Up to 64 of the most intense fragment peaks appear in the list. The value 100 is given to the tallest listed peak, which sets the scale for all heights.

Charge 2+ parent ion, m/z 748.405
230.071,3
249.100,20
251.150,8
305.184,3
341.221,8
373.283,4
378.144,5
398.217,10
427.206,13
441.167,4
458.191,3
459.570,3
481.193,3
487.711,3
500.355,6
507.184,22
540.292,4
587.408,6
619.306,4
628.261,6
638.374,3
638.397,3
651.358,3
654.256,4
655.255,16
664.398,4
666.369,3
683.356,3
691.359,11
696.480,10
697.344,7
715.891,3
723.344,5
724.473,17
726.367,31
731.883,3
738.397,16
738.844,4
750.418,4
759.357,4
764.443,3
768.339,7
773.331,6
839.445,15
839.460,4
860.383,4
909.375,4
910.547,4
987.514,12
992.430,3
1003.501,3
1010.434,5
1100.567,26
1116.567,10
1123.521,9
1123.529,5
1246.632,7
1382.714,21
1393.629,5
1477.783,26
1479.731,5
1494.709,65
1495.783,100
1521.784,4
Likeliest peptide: INDDQWHTILIK (90%)
Chemical formula: C68H106N18O20
Theoretical neutral mass: 1494.7831 Da
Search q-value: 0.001
Peaks accounted for:
mz,ion
1382.714,y11+
724.473,y6+
1123.521,b9+
587.408,y5+
1010.434,b8+
909.375,b7+
373.283,y3+
910.547,y7+
441.167,b4-NH3+
992.430,b8-H2O+
683.356,y11-NH3++
458.191,b4+

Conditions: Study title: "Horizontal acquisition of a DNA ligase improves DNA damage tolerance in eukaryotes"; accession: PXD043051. Organism(s): Adineta vaga. The sample: material: whole animal soluble protein extract. Digest: trypsin. MS instrument: timsTOF Pro.